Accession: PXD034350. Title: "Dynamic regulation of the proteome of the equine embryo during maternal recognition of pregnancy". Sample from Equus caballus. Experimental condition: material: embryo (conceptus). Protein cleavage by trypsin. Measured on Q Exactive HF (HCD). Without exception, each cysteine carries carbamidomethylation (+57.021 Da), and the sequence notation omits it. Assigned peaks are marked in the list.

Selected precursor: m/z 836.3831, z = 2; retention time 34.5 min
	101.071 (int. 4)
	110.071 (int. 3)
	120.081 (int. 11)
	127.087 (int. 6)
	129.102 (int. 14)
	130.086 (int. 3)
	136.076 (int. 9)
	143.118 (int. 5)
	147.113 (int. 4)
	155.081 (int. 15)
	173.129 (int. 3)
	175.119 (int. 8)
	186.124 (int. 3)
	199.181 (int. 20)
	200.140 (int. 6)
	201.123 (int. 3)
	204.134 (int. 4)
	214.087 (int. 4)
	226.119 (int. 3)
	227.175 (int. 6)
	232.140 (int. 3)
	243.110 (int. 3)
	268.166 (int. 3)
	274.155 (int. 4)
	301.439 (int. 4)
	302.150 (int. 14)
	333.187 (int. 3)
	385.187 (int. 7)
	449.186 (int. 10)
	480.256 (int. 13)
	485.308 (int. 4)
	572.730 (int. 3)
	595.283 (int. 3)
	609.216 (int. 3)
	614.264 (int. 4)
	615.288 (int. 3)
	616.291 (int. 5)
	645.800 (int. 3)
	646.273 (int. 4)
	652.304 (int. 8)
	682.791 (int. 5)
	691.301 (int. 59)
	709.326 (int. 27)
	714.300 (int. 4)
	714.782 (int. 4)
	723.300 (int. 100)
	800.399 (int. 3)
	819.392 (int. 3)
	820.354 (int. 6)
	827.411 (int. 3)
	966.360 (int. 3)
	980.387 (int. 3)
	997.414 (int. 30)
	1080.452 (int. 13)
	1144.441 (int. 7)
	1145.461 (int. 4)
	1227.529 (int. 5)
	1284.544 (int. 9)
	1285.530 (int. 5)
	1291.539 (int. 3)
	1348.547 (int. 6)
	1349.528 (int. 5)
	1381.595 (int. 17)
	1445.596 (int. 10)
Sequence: no reliable match
Precursor neutral mass: 1670.752 Da